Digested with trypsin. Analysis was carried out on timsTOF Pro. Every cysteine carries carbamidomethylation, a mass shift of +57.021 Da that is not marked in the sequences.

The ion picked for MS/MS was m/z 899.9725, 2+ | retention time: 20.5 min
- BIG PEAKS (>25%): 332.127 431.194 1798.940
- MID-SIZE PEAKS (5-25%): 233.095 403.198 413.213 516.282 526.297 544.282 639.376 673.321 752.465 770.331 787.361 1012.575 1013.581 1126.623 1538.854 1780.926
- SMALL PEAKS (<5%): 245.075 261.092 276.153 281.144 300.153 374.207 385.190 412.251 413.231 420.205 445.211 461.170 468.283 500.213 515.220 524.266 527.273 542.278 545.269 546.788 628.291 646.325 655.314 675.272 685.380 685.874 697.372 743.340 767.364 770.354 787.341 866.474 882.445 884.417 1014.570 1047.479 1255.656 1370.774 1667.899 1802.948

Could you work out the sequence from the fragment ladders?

Given a precursor m/z of 899.9725 and a charge of 2+, the neutral mass equals 1797.930 Da.

For the y series, read from the C-terminus and start from water plus a proton (19.018):
y2 276.153: +257.135 = a gap that may be A + W, or E + K, or R + T (this step gives no order)
y3 413.213: +137.060 = H
y4 526.297: +113.084 = L/I
y5 639.376: +113.079 = L/I
y6 752.465: +113.089 = L/I
y8 1012.575: +260.110 = a gap that may be L/I + M(+15.99), or P + Y (this step gives no order)
y9 1126.623: +114.048 = N
y10 1255.656: +129.033 = E
y ion 1538.854: +283.198 = a gap, not read here
y ion 1667.899: +129.045 = E
Taking the last y ion from MH+ leaves 131.04 = M

Here is the b series, read from the N-terminus and starting from a proton (1.007):
b2 261.092: +260.085 = a gap that may be E + M (this step gives no order)
b3 332.127: +71.035 = A
b4 431.194: +99.067 = V
b5 544.282: +113.088 = L/I
b6 673.321: +129.039 = E
b7 787.361: +114.040 = N
b8 884.417: +97.056 = P
b9 1047.479: +163.062 = Y

Reading, N- to C-terminus: MEAVLENPYLLLH{257.135} (unresolved stretches are given as masses). I and L are not distinguished.

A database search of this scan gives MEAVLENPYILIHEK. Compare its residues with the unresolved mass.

EK weighs 257.138, for the gap of 257.135.
The whole peptide comes to 1797.934 Da, against 1797.930 measured.

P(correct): 99%
Matched peaks:
- prec, 1798.94
- b3, 332.13
- b4, 431.19
- y5, 639.38
- y3, 413.21
- a4, 403.20
- b6, 673.32
- b5, 544.28
- y8 13C, 1013.58
- y8, 1012.58
- y9, 1126.62
- a2, 233.10
- y4, 526.30
- y13, 1538.85
- a5, 516.28
- b7-NH3, 770.33
- y6, 752.47
- b7, 787.36
- b2, 261.09
- y10, 1255.66
- int. EAV, 300.15
- y14, 1667.90
- b6-H2O, 655.31
- y2, 276.15
- b8, 884.42
- b9, 1047.48
- int. PYI, 374.21